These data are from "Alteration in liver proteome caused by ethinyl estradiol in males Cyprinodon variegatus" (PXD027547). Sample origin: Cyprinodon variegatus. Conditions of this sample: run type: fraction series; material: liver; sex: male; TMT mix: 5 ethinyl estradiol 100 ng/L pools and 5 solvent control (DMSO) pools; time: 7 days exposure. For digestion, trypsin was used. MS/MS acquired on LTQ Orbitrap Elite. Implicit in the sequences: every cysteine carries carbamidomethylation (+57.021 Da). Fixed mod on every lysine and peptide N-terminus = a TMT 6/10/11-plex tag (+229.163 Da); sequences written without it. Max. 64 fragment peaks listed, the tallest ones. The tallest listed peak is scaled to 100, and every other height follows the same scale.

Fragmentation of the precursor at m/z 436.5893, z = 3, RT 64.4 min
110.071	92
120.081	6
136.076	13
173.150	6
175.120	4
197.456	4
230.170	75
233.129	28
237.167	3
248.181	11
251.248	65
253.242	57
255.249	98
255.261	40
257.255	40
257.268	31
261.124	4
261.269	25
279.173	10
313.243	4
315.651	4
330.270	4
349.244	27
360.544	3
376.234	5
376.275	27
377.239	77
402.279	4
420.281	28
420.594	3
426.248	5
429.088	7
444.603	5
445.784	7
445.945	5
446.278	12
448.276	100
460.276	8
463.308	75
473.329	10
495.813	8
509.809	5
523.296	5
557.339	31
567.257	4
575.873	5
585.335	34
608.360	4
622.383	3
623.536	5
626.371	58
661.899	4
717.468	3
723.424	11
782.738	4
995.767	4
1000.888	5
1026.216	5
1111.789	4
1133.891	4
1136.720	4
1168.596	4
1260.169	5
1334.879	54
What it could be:
#1 FAHPYSK, high
Modifications: only the fixed ones
Molecular formula: C57[13C]8H96N12[15N]2O14
Precursor mass error: +1.6 ppm
Observed mass: 1306.746 Da
Assignments: 448.276 (b2) | 110.071 (H immonium) | 377.239 (b1) | 230.170 (whole tag) | 463.308 (y2) | 626.371 (y3) | 585.335 (b3) | 557.339 (a3) | 420.281 (a2) | 233.129 (int. PY-CO) | 349.244 (a1) | 376.275 (y1) | 136.076 (Y immonium) | 446.278 (y2-NH3) | 723.424 (y4) | 120.081 (F immonium) | 261.124 (int. PY) | 608.360 (y3-H2O)